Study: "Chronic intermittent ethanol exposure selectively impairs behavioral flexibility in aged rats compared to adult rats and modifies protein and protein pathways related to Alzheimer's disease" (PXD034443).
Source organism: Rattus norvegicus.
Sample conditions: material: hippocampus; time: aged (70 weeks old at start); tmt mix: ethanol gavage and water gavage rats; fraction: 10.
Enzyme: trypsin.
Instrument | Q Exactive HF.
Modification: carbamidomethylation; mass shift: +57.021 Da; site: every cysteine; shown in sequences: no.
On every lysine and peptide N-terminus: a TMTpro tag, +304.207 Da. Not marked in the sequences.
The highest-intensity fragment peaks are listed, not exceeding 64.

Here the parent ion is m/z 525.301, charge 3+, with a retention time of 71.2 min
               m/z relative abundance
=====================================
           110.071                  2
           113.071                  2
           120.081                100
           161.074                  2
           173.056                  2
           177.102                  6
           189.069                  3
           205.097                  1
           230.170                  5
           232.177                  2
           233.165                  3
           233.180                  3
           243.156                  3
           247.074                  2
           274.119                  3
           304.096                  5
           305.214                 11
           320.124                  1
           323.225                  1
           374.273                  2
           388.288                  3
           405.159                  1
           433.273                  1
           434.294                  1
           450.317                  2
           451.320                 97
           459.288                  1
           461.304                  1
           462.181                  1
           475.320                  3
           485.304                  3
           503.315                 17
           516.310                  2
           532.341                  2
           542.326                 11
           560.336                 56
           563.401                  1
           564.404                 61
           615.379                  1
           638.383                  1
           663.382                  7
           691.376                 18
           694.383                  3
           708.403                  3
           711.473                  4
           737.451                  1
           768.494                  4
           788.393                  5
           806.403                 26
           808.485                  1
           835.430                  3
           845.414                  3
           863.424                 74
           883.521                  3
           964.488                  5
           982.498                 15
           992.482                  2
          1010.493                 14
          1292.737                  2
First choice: PTGMDGFLK
Confidence in the match: 99%
Modified residues: only the fixed ones
Formula: C59[13C]14H118N12[15N]4O19S
Backbone bonds with an ion: 7 of 8
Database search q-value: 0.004
Taxon: Rattus norvegicus
Measured neutral mass: 1572.881 Da
Fragment assignments: 451.320 = y1 +K, 564.404 = y2 +L, 711.473 = y3 +F, 768.494 = y4 +G, 883.521 = y5 +D, 503.315 = b2 +PT, 560.336 = b3 +G, 691.376 = b4 +M, 806.403 = b5 +D, 863.424 = b6 +G, 1010.493 = b7 +F, 434.294 = y1-NH3, 485.304 = b2-H2O, 542.326 = b3-H2O, 788.393 = b5-H2O, 845.414 = b6-H2O, 992.482 = b7-H2O, 374.273 = a1, 475.320 = a2, 532.341 = a3, 663.382 = a4, 835.430 = a6, 982.498 = a7, 161.074 = internal-GM-CO, 173.056 = internal-DG, 177.102 = internal-GF-CO, 189.069 = internal-GM, 205.097 = internal-GF, 247.074 = internal-MD, 304.096 = internal-GMD, 320.124 = internal-DGF, 120.081 = immonium F, 305.214 = cleaved tag